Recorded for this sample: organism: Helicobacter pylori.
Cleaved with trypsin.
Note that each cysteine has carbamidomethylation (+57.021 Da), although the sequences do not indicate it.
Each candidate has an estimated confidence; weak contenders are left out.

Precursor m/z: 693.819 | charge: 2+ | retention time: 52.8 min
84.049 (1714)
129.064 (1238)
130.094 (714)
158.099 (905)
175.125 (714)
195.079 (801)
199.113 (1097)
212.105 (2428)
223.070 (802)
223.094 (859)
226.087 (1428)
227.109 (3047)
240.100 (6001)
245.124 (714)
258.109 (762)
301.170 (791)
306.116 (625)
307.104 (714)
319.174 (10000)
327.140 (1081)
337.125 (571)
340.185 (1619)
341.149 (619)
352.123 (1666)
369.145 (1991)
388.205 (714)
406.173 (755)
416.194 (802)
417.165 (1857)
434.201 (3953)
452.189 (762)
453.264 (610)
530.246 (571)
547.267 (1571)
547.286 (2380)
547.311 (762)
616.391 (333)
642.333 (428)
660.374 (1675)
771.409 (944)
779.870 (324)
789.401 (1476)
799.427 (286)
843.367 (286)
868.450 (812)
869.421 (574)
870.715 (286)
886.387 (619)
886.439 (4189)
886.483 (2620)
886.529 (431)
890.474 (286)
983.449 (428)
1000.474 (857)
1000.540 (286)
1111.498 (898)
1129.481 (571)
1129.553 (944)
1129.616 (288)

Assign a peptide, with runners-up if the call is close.
EQENPEILN[Deamidated]GSR
Confidence: 99%

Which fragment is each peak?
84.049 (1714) [unassigned]
129.064 (1238) [unassigned]
130.094 (714) [unassigned]
158.099 (905) [unassigned]
175.125 (714) [unassigned]
195.079 (801) [unassigned]
199.113 (1097) [unassigned]
212.105 (2428) [int NP]
223.070 (802) [unassigned]
223.094 (859) [unassigned]
226.087 (1428) [unassigned]
227.109 (3047) [unassigned]
240.100 (6001) [b2-H2O]
245.124 (714) [y2-NH3]
258.109 (762) [b2]
301.170 (791) [unassigned]
306.116 (625) [unassigned]
307.104 (714) [unassigned]
319.174 (10000) [y3]
327.140 (1081) [unassigned]
337.125 (571) [unassigned]
340.185 (1619) [int PEI]
341.149 (619) [int ENP]
352.123 (1666) [unassigned]
369.145 (1991) [b3-H2O]
388.205 (714) [unassigned]
406.173 (755) [unassigned]
416.194 (802) [y4-H2O]
417.165 (1857) [unassigned]
434.201 (3953) [y4]
452.189 (762) [unassigned]
453.264 (610) [unassigned]
530.246 (571) [unassigned]
547.267 (1571) [unassigned]
547.286 (2380) [y5]
547.311 (762) [unassigned]
616.391 (333) [unassigned]
642.333 (428) [unassigned]
660.374 (1675) [y6]
771.409 (944) [y7-H2O]
779.870 (324) [unassigned]
789.401 (1476) [unassigned]
799.427 (286) [unassigned]
843.367 (286) [unassigned]
868.450 (812) [y8-H2O]
869.421 (574) [unassigned]
870.715 (286) [unassigned]
886.387 (619) [unassigned]
886.439 (4189) [unassigned]
886.483 (2620) [unassigned]
886.529 (431) [unassigned]
890.474 (286) [unassigned]
983.449 (428) [unassigned]
1000.474 (857) [unassigned]
1000.540 (286) [unassigned]
1111.498 (898) [unassigned]
1129.481 (571) [unassigned]
1129.553 (944) [y10]
1129.616 (288) [unassigned]